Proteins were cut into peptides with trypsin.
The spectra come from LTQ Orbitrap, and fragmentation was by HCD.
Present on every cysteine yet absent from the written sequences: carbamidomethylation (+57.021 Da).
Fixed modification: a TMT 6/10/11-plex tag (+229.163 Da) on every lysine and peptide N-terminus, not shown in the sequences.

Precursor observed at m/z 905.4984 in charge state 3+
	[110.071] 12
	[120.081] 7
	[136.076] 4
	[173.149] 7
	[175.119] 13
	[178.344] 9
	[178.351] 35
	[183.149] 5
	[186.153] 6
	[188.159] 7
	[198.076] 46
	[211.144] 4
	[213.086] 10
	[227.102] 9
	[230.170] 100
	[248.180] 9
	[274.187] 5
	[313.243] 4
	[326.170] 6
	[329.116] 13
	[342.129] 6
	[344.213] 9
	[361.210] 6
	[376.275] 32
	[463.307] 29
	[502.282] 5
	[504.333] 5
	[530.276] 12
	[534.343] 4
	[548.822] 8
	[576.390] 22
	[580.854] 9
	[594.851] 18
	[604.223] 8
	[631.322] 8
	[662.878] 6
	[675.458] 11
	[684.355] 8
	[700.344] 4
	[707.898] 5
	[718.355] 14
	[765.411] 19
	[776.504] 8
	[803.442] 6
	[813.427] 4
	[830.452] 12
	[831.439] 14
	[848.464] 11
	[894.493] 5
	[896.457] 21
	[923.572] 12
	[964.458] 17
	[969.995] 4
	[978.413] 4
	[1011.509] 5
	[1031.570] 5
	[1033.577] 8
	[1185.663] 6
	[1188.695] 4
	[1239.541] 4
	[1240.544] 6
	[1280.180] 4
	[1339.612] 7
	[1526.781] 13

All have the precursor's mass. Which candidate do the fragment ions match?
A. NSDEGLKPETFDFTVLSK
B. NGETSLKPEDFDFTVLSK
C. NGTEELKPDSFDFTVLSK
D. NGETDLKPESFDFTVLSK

B, which is NGETSLKPEDFDFTVLSK. b and y ions matched: 11 for A, 19 for B, 13 for C and 13 for D.

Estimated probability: 99%
Explained peaks: 376.275 [y1], 463.307 [y2], 576.390 [y3], 675.458 [y4], 776.504 [y5], 923.572 [y6], 1185.663 [y8], 1526.781 [y11], 344.213 [b1], 530.276 [b3], 631.322 [b4], 718.355 [b5], 831.439 [b6], 1188.695 [b7], 594.851 [b7^2], 707.898 [b9^2], 765.411 [b10^2], 896.457 [b12^2], 969.995 [b13^2], 1033.577 [y14-18^2], 700.344 [b5-18], 813.427 [b6-18], 1011.509 [b14-18^2], 502.282 [a3], 803.442 [a6], 342.129 [int. PED], 604.223 [int. PEDFD], 120.081 [Imm-F], 230.170 [intact tag]